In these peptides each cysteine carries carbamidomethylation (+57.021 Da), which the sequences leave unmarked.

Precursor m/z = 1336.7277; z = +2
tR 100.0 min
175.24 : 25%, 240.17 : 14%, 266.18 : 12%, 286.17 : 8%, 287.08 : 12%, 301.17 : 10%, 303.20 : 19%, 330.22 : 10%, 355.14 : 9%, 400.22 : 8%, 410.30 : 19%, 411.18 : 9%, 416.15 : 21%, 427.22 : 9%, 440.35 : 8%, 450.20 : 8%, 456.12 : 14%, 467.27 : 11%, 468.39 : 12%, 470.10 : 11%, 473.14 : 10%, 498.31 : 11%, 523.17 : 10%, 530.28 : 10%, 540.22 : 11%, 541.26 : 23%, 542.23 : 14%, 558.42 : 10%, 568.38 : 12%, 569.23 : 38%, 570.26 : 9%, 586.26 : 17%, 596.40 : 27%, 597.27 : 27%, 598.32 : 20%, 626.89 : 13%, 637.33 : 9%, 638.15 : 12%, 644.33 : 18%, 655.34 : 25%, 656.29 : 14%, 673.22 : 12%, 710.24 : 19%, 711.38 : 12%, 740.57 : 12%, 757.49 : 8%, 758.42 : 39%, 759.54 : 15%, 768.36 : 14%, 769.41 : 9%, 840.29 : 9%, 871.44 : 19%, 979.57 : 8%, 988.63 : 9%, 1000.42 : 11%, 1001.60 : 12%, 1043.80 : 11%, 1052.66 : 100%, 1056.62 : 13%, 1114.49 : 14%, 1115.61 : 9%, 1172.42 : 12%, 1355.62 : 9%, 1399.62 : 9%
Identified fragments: 330.22 b_3 | 427.22 b_4 | 470.10 a_5 | 498.31 b_5 | 541.26 a_6 | 569.23 b_6 | 570.26 b_6 isotope | 638.15 a_7 or b_13^2+ | 644.33 y_5 | 757.49 y_6 | 871.44 y_15^2+ | 1000.42 b_11-H2O | 1052.66 y_19^2+ | 1056.62 y_9 | 1172.42 y_22^2+
Match: AEEPAAPPAPSKEEVLLGEIRDLLK
Probability correct: 0.90
Other possibilities: none
PTMs: none | Chemical formula: C119H198N30O39 | Matched intensity: 31% | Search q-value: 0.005 | Residues whose order the peaks leave open: A1-E3, P7-P10, S11-L16, L17-E19, R21-K25

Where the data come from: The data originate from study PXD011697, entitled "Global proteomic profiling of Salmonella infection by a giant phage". Sample conditions: organism: Salmonella enterica serovar Typhimurium; material: cells; medium: M9CA medium with glucose. Cleavage enzyme: trypsin. The mass spectrometer was Orbitrap Fusion Lumos. Fragment masses are of low resolution, good to about 0.5 m/z.